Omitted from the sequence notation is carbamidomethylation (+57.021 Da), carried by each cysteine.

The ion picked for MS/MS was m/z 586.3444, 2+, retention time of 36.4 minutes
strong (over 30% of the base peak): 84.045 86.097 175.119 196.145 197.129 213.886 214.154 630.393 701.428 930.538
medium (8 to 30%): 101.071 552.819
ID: QLTQAGVVVTR
Match confidence: 0.90
Other contenders: n/a
Modifications: none
Monoisotopic mass: 1170.6721 Da
Matched intensity: 66%
Order taken from the database: Q1-L2, T3-Q4, G6-T10
Explained peaks: 175.119: y(1); 630.393: y(6); 701.428: y(7); 930.538: y(9); 101.071: a(1); 214.154: a(2); 84.045: imm(Q-NH3); 86.097: imm(L/I)

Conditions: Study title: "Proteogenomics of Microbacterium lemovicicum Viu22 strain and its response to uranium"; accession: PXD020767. The biological material was derived from Microbacterium sp. LEw-1055. Sample conditions: strain: Viu22. The protease here was trypsin. MS instrument: Q Exactive HF.